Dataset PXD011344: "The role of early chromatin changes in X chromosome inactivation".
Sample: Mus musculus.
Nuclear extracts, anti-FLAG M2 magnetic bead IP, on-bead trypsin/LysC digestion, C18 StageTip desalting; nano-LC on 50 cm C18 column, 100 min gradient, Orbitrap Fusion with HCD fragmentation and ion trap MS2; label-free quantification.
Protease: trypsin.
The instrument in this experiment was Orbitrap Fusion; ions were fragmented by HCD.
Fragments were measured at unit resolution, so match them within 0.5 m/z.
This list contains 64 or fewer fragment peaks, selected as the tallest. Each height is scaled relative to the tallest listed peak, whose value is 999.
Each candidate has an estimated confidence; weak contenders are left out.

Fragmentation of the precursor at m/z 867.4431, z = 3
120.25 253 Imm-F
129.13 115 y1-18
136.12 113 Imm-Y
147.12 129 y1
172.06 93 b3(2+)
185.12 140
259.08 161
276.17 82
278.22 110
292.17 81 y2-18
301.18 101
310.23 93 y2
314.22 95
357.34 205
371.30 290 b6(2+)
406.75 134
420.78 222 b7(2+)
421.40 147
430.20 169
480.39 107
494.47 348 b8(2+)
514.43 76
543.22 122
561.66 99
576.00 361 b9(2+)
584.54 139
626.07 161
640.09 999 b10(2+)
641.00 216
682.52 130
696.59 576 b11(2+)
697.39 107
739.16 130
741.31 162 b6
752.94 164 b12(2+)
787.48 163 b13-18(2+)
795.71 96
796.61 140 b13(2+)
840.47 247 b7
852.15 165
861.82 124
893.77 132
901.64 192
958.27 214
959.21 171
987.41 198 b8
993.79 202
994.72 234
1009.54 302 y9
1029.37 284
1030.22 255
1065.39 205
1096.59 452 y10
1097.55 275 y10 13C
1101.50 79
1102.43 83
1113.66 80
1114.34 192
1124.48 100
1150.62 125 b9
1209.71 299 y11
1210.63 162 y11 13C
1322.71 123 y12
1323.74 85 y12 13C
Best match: GERNFHVFYQLLSGASEELLYK - very strong, 99%
Calculated monoisotopic mass: 2599.3071 Da
Share of listed intensity explained: 55%
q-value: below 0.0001
Protein: Unconventional myosin-Ib (Myo1b, P46735)
Protein positions: 201-222
Protein's organism: Mus musculus
Neutral mass: 2599.307 Da